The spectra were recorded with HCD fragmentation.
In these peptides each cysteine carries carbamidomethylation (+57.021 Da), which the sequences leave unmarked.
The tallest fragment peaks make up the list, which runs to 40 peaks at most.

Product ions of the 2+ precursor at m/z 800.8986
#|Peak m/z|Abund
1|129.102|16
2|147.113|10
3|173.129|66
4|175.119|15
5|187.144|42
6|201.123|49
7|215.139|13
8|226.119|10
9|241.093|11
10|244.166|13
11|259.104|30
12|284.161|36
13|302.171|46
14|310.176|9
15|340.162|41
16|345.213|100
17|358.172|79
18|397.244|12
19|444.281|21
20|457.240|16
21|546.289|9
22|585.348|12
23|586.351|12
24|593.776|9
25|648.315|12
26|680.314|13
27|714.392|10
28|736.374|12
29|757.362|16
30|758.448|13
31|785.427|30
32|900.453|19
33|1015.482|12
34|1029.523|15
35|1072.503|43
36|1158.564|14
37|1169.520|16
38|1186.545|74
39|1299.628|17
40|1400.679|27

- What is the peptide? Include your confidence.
  TVTINGDDAENARPK
Certainty: 99%
Alternatives: none

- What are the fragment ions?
  129.102 y1-H2O
147.113 y1
173.129 a2
187.144 internal TI-CO
201.123 b2
215.139 internal TI
244.166 y2
284.161 b3-H2O
302.171 b3
397.244 b4-H2O
585.348 y5
593.776 y11(2+)
714.392 y6
785.427 y7
900.453 y8
1015.482 y9
1072.503 y10
1169.520 y11-NH3
1186.545 y11
1299.628 y12
1400.679 y13